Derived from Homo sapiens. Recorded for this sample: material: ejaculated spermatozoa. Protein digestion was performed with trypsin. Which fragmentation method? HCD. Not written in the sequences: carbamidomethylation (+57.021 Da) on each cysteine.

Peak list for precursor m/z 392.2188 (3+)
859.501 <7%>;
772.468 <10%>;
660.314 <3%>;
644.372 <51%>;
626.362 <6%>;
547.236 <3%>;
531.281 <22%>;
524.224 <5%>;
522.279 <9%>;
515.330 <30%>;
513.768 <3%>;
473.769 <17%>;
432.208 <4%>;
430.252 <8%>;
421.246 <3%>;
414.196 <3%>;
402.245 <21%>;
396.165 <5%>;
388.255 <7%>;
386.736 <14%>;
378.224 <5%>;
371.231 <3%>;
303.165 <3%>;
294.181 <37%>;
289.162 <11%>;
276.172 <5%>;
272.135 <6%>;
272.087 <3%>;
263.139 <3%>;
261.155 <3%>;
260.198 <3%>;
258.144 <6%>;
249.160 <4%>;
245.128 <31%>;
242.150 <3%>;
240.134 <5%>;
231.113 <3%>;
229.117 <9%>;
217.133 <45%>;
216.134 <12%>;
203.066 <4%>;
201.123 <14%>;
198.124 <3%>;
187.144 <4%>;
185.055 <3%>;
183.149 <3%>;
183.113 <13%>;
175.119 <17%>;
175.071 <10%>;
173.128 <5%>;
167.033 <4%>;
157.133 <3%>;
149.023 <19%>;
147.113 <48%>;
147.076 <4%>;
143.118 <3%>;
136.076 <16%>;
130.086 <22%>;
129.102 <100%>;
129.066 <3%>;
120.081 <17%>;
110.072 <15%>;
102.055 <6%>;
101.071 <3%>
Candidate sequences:
* LDSSKELLNR [very high, 99%]
Calculated mass: 1173.6354 Da | Precursor mass error: -0.7 ppm | Matched intensity: 36%
Annotated peaks: 102.055 -> immonium E, 175.119 -> y1, 201.123 -> a2, 229.117 -> b2, 272.135 -> y2-17, 289.162 -> y2, 303.165 -> int. SSK, 371.231 -> int. KEL, 378.224 -> y6-17^2+, 386.736 -> y6^2+, 402.245 -> y3, 421.246 -> y7-18^2+, 430.252 -> y7^2+, 432.208 -> int. SSKE, 473.769 -> y8^2+, 515.330 -> y4, 522.279 -> y9-18^2+, 531.281 -> b5, 626.362 -> y5-18, 644.372 -> y5, 660.314 -> b6, 772.468 -> y6, 859.501 -> y7